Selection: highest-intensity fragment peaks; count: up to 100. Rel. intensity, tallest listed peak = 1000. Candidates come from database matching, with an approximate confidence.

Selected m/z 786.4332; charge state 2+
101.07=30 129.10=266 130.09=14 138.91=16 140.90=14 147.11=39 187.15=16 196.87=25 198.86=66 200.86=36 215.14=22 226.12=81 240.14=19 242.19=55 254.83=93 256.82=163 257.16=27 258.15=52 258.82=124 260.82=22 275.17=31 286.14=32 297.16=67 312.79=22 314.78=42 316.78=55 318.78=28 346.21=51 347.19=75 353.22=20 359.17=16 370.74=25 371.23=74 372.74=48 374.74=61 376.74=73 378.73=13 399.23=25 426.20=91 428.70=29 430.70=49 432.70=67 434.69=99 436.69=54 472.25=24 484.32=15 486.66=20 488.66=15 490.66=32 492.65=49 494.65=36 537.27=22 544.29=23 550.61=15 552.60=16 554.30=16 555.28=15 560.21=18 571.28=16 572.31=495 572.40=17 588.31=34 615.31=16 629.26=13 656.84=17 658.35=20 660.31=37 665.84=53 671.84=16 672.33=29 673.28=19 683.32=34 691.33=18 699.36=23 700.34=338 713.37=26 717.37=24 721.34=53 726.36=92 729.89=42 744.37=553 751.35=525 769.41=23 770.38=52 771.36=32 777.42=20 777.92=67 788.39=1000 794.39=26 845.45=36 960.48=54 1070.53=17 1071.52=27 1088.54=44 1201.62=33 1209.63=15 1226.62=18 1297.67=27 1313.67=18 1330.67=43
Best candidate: LKELQDKENQAQK
How sure: fairly confident
PTMs: none; Intensity explained: 24%; Cleavages seen: 11 of 12; Species: Candida albicans; Observed mass: 1570.852 Da
Marked peaks: 101.07 [Imm-Q] | 129.10 [y1-H2O] | 130.09 [y1-NH3] | 147.11 [y1] | 242.19 [b2] | 257.16 [y2-H2O] | 258.15 [y2-NH3] | 275.17 [y2] | 346.21 [y3] | 353.22 [b3-H2O] | 371.23 [b3] | 484.32 [b4] | 571.28 [y5-NH3] | 588.31 [y5] | 665.84 [y11(2+)] | 699.36 [y6-H2O] | 700.34 [y6-NH3] | 713.37 [b12(2+)] | 717.37 [y6] | 729.89 [y12(2+)] | 777.42 [prec-H2O(2+)] | 777.92 [prec-NH3(2+)] | 845.45 [y7] | 960.48 [y8] | 1070.53 [y9-H2O] | 1071.52 [y9-NH3] | 1088.54 [y9] | 1201.62 [y10] | 1209.63 [b10-NH3] | 1297.67 [b11] | 1330.67 [y11]

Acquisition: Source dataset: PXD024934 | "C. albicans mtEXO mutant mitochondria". Sampled organism(s): Candida albicans. Experimental condition: material: isolated mitochondria; extract: FASP trypsin digest. Peptides were produced with trypsin as the protease. Fragmentation by HCD; spectra measured on LTQ Orbitrap Elite.